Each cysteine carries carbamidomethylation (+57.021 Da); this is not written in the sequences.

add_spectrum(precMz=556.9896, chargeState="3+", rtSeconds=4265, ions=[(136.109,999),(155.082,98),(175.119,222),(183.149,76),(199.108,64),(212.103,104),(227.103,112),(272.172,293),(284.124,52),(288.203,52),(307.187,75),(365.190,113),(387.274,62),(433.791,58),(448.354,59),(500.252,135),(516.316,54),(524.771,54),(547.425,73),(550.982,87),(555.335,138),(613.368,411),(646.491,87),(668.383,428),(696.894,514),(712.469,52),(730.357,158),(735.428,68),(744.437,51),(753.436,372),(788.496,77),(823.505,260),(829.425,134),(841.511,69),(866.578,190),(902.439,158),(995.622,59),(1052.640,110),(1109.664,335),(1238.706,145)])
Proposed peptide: (+32.06)-MLGPEGGEGYVVK(+32.06)LR, 90%
Mods: a deuterated dimethyl label on the N-terminus and a deuterated dimethyl label on K13 | Molecular formula: C75H117[2H]8N19O21S | Matched intensity: 63% | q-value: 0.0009 | Source protein: Heterogeneous nuclear ribonucleoprotein F (Hnrnpf, Q9Z2X1) | Position in protein: 2-16 | Neutral mass: 1667.947 Da | Residues whose order the peaks leave open: G9-Y10
Assigned peaks:
a1: 136.109
y13²⁺: 696.894
y12²⁺: 668.383
y14²⁺: 753.436
y10: 1109.664
y1: 175.119
y7: 866.578
y11: 1238.706
y10²⁺: 555.335
PE internal: 227.103
y9: 1052.640
GP internal: 155.082
y5: 646.491
y4: 547.425
PE-CO internal: 199.108
y8: 995.622
y3: 448.354
y7²⁺: 433.791
GPE internal: 284.124
y2: 288.203
y14-H2O²⁺: 744.437

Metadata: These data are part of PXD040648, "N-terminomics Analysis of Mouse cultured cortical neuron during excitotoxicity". Derived from Mus musculus. Digestion protease: trypsin. Precursors were fragmented using HCD; instrument: LTQ Orbitrap.